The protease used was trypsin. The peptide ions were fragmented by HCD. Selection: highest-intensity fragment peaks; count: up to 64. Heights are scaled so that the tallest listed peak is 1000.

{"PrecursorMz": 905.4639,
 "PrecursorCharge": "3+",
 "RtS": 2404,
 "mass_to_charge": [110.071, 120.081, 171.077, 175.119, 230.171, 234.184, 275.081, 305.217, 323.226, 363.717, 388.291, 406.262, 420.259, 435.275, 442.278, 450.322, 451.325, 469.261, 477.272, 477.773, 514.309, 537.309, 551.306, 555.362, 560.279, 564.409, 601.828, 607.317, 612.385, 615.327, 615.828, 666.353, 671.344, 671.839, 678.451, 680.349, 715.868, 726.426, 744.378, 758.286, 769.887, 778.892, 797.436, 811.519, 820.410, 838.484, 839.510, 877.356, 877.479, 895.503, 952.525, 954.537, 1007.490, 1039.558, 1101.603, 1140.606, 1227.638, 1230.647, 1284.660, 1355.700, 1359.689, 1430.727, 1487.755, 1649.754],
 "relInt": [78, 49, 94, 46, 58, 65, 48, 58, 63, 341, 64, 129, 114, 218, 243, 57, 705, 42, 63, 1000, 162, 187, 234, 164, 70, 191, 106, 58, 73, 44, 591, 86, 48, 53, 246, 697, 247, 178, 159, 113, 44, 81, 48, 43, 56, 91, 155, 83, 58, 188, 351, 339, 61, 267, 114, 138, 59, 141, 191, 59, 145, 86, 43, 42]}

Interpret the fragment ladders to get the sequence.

The neutral mass is 2713.370 Da for the 3+ precursor at m/z 905.4639.

y ions, from the C-terminus, starting at water plus a proton (19.018):
y1 451.325: +432.307 = K(+304.21)
y2 564.409: +113.084 = L/I
y3 678.451: +114.042 = N
y4 838.484: +160.033 = C(+57.02)
y5 895.503: +57.019 = G
y6 952.525: +57.022 = G
y7 1039.558: +87.033 = S
y8 1140.606: +101.048 = T
y9 1227.638: +87.032 = S
y10 1284.660: +57.022 = G
y11 1355.700: +71.040 = A
Last y -> MH+ (whole peptide): 1358.68 = a stretch that the mass alone does not identify

b series, read from the N-terminus, beginning at a proton (1.007):
b1 442.278: +441.271 = H with the terminal +304.21
b2 555.362: +113.084 = L/I
b3 612.385: +57.023 = G
b4 726.426: +114.041 = N
b5 839.510: +113.084 = L/I
b6 954.537: +115.027 = D
b7 1101.603: +147.066 = F
b8 1230.647: +129.044 = E
b9 1359.689: +129.042 = E
b10 1430.727: +71.038 = A
b11 1487.755: +57.028 = G

With a calculated mass of 2713.363 Da, (+304.21)-HLGNIDFEEAGSTSGGC(+57.02)NLK(+304.21) is the matched peptide. The ladders do not distinguish L from I.

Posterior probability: 99%
Labelled peaks: 110.071 is immonium H, 120.081 is immonium F, 275.081 is int(C(+57.02)N), 305.217 is whole tag, 363.717 is b4++, 420.259 is b5++, 442.278 is b1, 451.325 is y1, 469.261 is b6-NH3++, 477.773 is b6++, 551.306 is b7++, 555.362 is b2, 564.409 is y2, 607.317 is b8-NH3++, 612.385 is b3, 615.828 is b8++, 671.344 is b9-H2O++, 671.839 is b9-NH3++, 678.451 is y3, 680.349 is b9++, 715.868 is b10++, 726.426 is b4, 744.378 is b11++, 778.892 is b12-H2O++, 811.519 is a5, 838.484 is y4, 839.510 is b5, 895.503 is y5, 952.525 is y6, 954.537 is b6, 1039.558 is y7, 1101.603 is b7, 1140.606 is y8, 1227.638 is y9, 1230.647 is b8, 1284.660 is y10, 1355.700 is y11, 1359.689 is b9, 1430.727 is b10, 1487.755 is b11